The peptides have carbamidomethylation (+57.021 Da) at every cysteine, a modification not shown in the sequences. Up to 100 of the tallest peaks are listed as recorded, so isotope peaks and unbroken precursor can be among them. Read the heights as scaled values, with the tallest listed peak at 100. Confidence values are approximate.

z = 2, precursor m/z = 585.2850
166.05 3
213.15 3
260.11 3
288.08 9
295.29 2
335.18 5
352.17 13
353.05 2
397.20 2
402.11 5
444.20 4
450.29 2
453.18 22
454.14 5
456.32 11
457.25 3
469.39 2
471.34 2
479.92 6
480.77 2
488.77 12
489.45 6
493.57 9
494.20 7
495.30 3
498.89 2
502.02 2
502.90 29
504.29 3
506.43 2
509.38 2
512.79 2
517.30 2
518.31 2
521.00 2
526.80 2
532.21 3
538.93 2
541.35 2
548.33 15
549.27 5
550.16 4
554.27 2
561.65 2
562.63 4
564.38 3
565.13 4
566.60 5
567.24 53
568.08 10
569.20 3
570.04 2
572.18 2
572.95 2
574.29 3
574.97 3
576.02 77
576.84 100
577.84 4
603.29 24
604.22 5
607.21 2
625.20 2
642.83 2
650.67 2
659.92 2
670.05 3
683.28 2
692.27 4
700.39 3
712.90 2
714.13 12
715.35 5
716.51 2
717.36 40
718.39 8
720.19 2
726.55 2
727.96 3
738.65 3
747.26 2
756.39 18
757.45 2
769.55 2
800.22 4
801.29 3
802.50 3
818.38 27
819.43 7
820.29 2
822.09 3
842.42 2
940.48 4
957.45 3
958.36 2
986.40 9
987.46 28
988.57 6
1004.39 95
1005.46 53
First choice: VIDQFNTWF
Estimated confidence: 0.99
Modifications: none
Calculated mass: 1168.5553 Da
Precursor error: +0.1 ppm
Matched intensity: 58%
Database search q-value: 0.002
Neutral mass: 1168.555 Da
Specificity: one end was not made by the enzyme
Order taken from the database: V1-I2
Matched peaks: 166.05 (y1), 352.17 (y2), 453.18 (y3), 567.24 (y4), 714.13 (y5), 842.42 (y6), 957.45 (y7), 213.15 (b2), 456.32 (b4), 603.29 (b5), 717.36 (b6), 818.38 (b7), 1004.39 (b8), 700.39 (b6-NH3), 986.40 (b8-H2O), 987.46 (b8-NH3), 576.02 (p-H2O++), 353.05 (y2 13C), 454.14 (y3 13C), 457.25 (b4 13C), 568.08 (y4 13C), 604.22 (b5 13C), 718.39 (b6 13C), 819.43 (b7 13C), 958.36 (y7 13C), 988.57 (b8-NH3 13C), 1005.46 (b8 13C)

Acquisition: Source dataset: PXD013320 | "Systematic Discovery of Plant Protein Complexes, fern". Organism: Ceratopteris richardii. Sample conditions: run type: fraction series; material: frond extract; extract: native extract, size exclusion chromatography. Protease for the digest: trypsin. Data acquired on Orbitrap Fusion. Fragments were measured at unit resolution, so match them within 0.5 m/z.